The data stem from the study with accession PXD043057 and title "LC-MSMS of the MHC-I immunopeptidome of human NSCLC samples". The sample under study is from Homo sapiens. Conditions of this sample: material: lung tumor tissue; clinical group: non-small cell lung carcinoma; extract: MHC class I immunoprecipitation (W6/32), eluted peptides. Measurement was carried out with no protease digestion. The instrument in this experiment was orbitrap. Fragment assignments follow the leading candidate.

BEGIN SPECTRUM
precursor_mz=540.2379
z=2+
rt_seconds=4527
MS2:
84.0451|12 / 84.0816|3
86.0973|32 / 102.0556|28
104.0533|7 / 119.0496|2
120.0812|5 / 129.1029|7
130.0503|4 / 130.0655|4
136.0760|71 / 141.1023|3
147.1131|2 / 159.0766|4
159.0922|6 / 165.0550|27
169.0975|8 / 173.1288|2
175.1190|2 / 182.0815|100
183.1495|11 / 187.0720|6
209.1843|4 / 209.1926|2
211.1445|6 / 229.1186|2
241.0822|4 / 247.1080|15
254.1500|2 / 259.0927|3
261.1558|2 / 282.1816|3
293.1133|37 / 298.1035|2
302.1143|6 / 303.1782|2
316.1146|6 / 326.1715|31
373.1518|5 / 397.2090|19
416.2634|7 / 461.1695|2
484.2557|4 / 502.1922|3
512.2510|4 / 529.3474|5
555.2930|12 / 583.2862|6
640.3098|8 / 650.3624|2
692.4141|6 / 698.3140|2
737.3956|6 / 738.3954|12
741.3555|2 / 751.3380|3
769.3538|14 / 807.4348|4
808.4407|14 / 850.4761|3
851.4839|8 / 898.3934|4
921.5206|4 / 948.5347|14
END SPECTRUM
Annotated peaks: {"y1 +Y": 182.0815, "b2 +AP": 169.0975, "b3 +I": 282.1816, "b4 +D": 397.2090, "b5 +W": 583.2862, "b6 +G": 640.3098, "b7 +E": 769.3538, "b8 +E": 898.3934, "y2-H2O": 293.1133, "b7-H2O": 751.3380, "a2": 141.1023, "a5": 555.2930, "a7": 741.3555, "internal PI-CO": 183.1495, "internal GE": 187.0720, "internal PI": 211.1445, "internal ID": 229.1186, "internal EE-H2O": 241.0822, "internal EE": 259.0927, "internal GEE-H2O": 298.1035, "internal DW": 302.1143, "internal GEE": 316.1146, "internal PID": 326.1715, "internal WGE": 373.1518, "internal WGEE": 502.1922, "internal PIDW": 512.2510, "internal PIDWGE": 698.3140, "imm(E-H2O)": 84.0451, "imm(L/I)": 86.0973, "imm(E)": 102.0556, "imm(Y)": 136.0760, "imm(W)": 159.0922}
Assignment: APIDWGEEY [confident]
Modified residues: none | Molecular formula: C50H66N10O17 | Calculated monoisotopic mass: 1078.4607 Da | Cleavages seen: 7 of 8 | Source protein: Protein Niban 2 (NIBAN2, Q96TA1) | Organism: Homo sapiens | Neutral mass: 1078.461 Da
Probable second peptide in the scan: GTLDYILQR (2+), giving b2 159.0766, y1 175.1190, y2 303.1782, y3 416.2634, y4 529.3474, y5 692.4141, y6 807.4348